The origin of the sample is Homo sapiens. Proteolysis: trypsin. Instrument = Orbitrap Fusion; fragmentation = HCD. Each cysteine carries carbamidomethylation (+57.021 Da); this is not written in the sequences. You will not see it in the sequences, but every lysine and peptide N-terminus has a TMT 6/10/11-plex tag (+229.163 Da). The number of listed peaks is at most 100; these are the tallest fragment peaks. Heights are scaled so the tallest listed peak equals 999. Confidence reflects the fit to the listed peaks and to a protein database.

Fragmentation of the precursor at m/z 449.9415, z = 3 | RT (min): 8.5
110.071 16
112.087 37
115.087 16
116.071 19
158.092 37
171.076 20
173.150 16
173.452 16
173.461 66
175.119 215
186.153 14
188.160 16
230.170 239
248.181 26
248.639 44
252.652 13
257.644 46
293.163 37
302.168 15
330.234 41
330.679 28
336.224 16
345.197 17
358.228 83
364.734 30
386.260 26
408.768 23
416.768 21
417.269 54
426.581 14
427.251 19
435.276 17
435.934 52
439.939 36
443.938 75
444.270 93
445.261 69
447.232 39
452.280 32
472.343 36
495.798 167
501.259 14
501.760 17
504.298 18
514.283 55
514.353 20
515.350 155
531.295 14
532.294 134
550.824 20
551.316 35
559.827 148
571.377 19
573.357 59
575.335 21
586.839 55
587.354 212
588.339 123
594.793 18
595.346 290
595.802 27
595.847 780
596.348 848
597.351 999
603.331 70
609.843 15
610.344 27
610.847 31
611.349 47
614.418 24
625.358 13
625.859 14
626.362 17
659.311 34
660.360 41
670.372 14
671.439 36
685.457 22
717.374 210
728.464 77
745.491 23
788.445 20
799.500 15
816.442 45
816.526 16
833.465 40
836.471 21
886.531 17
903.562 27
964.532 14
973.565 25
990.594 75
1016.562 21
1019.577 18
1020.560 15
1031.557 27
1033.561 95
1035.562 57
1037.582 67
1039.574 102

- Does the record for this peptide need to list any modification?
  No, none.

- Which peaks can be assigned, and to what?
  175.12,y1 +R
745.49,y5
816.53,y6 +A
408.77,y6++
903.56,y7 +S
452.28,y7++
990.59,y8 +S
495.80,y8++
358.23,b1 +Q
445.26,b2 +S
532.29,b3 +S
603.33,b4 +A
717.37,b6 +GG
816.44,b7 +V
587.35,b8++ +K
158.09,y1-NH3
515.35,y2-NH3
614.42,y3-NH3
671.44,y4-NH3
336.22,y4-NH3++
728.46,y5-NH3
364.73,y5-NH3++
799.50,y6-NH3
886.53,y7-NH3
973.57,y8-NH3
427.25,b2-H2O
514.28,b3-H2O
330.23,a1
417.27,a2
504.30,a3
575.34,a4
788.45,a7
443.94,p-H2O+++
444.27,p-NH3+++
514.35,int(GVK)
571.38,int(GGVK)
112.09,immonium R-NH3
230.17,tag ion

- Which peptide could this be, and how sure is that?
  QSSAGGVKR, probability 99%